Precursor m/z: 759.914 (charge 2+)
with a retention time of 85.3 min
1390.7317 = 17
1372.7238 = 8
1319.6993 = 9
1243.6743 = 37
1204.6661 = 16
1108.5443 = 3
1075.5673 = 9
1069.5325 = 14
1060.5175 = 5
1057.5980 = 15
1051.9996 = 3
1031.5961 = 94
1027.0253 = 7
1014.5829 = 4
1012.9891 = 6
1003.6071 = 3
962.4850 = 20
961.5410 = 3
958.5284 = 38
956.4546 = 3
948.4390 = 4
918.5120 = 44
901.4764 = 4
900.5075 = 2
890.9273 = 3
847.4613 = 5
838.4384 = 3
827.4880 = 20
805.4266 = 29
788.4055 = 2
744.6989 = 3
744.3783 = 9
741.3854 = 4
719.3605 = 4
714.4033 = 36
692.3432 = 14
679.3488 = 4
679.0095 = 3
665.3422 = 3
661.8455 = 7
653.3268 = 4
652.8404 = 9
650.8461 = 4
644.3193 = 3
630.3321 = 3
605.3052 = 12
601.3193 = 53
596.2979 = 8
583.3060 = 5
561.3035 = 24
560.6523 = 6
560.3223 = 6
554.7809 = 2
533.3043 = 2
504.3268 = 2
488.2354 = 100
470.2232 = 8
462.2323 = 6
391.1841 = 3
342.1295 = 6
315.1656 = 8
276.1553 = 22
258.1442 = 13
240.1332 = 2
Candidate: KADFVMILLPDEK 99%
Modifications: none
Calculated mass: 1517.8164 Da
Intensity explained: 77%
Precursor neutral mass: 1517.813 Da
Order not fixed by the main ion series: none
Annotation: y(2)-H2O at 258.1442, y(2) at 276.1553, b(3) at 315.1656, int(PDE) at 342.1295, y(3) at 391.1841, b(4) at 462.2323, y(4)-H2O at 470.2232, y(4) at 488.2354, a(5) at 533.3043, b(5) at 561.3035, y(5)-H2O at 583.3060, y(5) at 601.3193, b(6) at 692.3432, y(6) at 714.4033, b(7)-NH3 at 788.4055, b(7) at 805.4266, y(7) at 827.4880, b(8)-H2O at 900.5075, b(8) at 918.5120, y(8) at 958.5284, a(9) at 1003.6071, b(9) at 1031.5961, y(9) at 1057.5980, y(10) at 1204.6661, b(11) at 1243.6743, y(11) at 1319.6993, b(12) at 1372.7238, y(12) at 1390.7317

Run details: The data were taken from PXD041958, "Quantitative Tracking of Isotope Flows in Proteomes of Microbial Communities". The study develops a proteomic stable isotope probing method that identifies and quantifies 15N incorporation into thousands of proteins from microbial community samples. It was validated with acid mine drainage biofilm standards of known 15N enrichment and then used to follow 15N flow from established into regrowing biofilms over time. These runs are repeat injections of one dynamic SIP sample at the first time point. Experimental condition: organism: acid mine drainage microbial community; material: biofilm; time: time point 0; setting: laboratory bioreactor, 40 °C, aerobic. Proteins were digested with trypsin. Spectra were acquired by CID fragmentation; the instrument was LTQ Orbitrap Velos.